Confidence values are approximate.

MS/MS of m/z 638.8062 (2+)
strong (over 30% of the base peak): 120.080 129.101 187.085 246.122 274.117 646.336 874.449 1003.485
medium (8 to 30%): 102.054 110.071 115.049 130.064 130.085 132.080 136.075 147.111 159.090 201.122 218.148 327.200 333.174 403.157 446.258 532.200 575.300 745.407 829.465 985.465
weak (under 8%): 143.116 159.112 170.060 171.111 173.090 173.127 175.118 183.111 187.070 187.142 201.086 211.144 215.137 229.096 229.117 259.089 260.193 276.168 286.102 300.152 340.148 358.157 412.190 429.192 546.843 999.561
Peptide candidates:
1. SWEEVAELDAK (99%)
Mods: none
Formula: C56H85N13O21
Theoretical neutral mass: 1275.5983 Da
Precursor mass error: -0.4 ppm
Share of listed intensity explained: 70%
Bond coverage: 9 of 10
Source protein: Maltodextrin-binding protein (VC_A0945, Q9KL05)
Organism: Vibrio cholerae
Order not fixed by the main ion series: S1-W2
Matched peaks: 147.111 is y1 | 218.148 is y2 | 333.174 is y3 | 446.258 is y4 | 575.300 is y5 | 646.336 is y6 | 745.407 is y7 | 874.449 is y8 | 1003.485 is y9 | 274.117 is b2 | 403.157 is b3 | 532.200 is b4 | 129.101 is y1-H2O | 130.085 is y1-NH3 | 201.122 is y2-NH3 | 246.122 is a2 | 143.116 is internal VA-CO | 171.111 is internal VA | 173.090 is internal AE-CO | 187.070 is internal DA | 201.086 is internal AE | 229.117 is internal EV | 259.089 is internal EE | 300.152 is internal EVA | 340.148 is internal EEV-H2O | 358.157 is internal EEV | 429.192 is internal EEVA | 102.054 is imm(E) | 159.090 is imm(W)

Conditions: The sample originates from Vibrio cholerae O1 biovar El Tor str. N16961. The sample: material: cell lysate immunoprecipitate; genotype: wild type with SPA-tagged vcdP over-expression plasmid; treatment: anti-FLAG pull-down; medium: LB; time: mid-log phase. Enzymatic digestion was performed using trypsin. Fragmentation: HCD; instrument: Q Exactive Plus.